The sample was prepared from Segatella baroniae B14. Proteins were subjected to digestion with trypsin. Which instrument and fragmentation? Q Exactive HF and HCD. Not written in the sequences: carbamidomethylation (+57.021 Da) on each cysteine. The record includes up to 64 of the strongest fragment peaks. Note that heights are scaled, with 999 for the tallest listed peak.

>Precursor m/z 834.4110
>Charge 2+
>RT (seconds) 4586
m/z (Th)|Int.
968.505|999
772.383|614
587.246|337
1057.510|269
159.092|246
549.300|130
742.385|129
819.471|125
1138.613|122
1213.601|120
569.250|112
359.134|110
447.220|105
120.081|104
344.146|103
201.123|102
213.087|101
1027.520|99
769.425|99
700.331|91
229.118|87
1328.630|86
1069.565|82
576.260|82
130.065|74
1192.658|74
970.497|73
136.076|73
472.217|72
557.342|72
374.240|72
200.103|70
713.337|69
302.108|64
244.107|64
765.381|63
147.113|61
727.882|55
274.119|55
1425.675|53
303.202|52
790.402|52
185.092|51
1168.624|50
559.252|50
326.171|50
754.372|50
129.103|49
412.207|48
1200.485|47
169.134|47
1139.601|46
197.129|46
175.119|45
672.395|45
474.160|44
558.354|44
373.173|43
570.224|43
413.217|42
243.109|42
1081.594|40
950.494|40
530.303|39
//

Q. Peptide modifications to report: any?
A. No reportable modification.

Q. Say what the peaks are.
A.
y1 147.113
y5 447.220
y6 576.260
y8 772.383
y10 968.505
y11 1081.594
y12 1138.613
b2 229.118
b3 344.146
b5 587.246
b6 700.331
y1-H2O 129.103
y4-NH3 373.173
y8-H2O 754.372
y10-H2O 950.494
a2 201.123
a5 559.252
internal-PV-CO 169.134
internal-PV 197.129
internal-WG 244.107
internal-PVE 326.171
internal-DWG 359.134
internal-LDWG 472.217
imm. W 159.092

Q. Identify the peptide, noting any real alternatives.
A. DLDWGIPVPVEGADGK - 90%

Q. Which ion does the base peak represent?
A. Ion: y10. m/z: 968.505. Corresponds to the last 10 residues (PVPVEGADGK), charge 1+.

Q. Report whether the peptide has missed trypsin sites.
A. Zero.

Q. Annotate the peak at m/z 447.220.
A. You are looking at y5 at m/z 447.220, which corresponds to the last 5 residues (GADGK), charge 1+.

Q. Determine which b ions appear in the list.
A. b2, b3, b5 and b6.